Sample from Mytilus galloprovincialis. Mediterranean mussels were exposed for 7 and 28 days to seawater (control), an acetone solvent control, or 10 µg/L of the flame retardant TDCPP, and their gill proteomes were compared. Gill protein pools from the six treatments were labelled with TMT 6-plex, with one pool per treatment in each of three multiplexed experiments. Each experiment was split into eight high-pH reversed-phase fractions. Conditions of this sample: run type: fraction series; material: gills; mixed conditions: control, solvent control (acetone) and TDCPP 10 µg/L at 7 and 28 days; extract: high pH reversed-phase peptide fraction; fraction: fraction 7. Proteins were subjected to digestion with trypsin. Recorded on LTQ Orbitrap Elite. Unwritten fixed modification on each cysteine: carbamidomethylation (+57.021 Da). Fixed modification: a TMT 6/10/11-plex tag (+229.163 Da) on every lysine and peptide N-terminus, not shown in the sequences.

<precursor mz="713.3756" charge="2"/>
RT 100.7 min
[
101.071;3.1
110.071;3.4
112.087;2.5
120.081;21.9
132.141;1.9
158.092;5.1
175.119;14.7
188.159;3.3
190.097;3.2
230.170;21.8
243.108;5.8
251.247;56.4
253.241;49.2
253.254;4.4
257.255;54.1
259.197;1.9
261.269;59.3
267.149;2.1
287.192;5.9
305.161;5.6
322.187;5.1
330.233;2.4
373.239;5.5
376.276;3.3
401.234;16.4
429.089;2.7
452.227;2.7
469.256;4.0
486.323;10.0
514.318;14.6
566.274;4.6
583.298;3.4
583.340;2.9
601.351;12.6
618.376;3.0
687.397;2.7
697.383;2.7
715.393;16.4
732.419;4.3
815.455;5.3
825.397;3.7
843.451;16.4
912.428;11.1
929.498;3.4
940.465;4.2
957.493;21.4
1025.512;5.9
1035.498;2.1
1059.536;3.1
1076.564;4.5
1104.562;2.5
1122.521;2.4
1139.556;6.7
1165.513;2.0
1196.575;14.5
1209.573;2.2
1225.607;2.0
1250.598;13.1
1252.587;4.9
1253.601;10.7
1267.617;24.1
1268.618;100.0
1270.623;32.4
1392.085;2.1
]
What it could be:
#1 GNISNQNFFR: confident, 99%
Molecular formula: C60[13C]4H97N18[15N]O18; Precursor error: +0.2 ppm; Matched intensity: 37%; Bonds covered: 9 of 9; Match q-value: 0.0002; From protein: General vesicular transport factor p115 (MGAL_10B080518, A0A8B6BYG9); Residues: 242-251; Protein's organism: Mytilus galloprovincialis; Precursor neutral mass: 1424.737 Da; Order taken from the database: none
Peak labels:
[
101.071;3.1 <imm(Q)>
110.071;3.4 <?>
112.087;2.5 <imm(R-NH3)>
120.081;21.9 <imm(F)>
132.141;1.9 <?>
158.092;5.1 <y1-NH3>
175.119;14.7 <y1>
188.159;3.3 <?>
190.097;3.2 <?>
230.170;21.8 <cleaved tag>
243.108;5.8 <?>
251.247;56.4 <?>
253.241;49.2 <?>
253.254;4.4 <?>
257.255;54.1 <?>
259.197;1.9 <a1>
261.269;59.3 <?>
267.149;2.1 <?>
287.192;5.9 <b1>
305.161;5.6 <y2-NH3>
322.187;5.1 <y2>
330.233;2.4 <?>
373.239;5.5 <a2>
376.276;3.3 <?>
401.234;16.4 <b2>
429.089;2.7 <?>
452.227;2.7 <y3-NH3>
469.256;4.0 <y3>
486.323;10.0 <a3>
514.318;14.6 <b3>
566.274;4.6 <y4-NH3>
583.298;3.4 <y4>
583.340;2.9 <b4-H2O>
601.351;12.6 <b4>
618.376;3.0 <?>
687.397;2.7 <a5>
697.383;2.7 <b5-H2O>
715.393;16.4 <b5>
732.419;4.3 <?>
815.455;5.3 <a6>
825.397;3.7 <y6>
843.451;16.4 <b6>
912.428;11.1 <y7>
929.498;3.4 <a7>
940.465;4.2 <b7-NH3>
957.493;21.4 <b7>
1025.512;5.9 <y8>
1035.498;2.1 <?>
1059.536;3.1 <?>
1076.564;4.5 <a8>
1104.562;2.5 <b8>
1122.521;2.4 <y9-NH3>
1139.556;6.7 <y9>
1165.513;2.0 <?>
1196.575;14.5 <?>
1209.573;2.2 <?>
1225.607;2.0 <?>
1250.598;13.1 <?>
1252.587;4.9 <?>
1253.601;10.7 <?>
1267.617;24.1 <?>
1268.618;100.0 <?>
1270.623;32.4 <?>
1392.085;2.1 <?>
]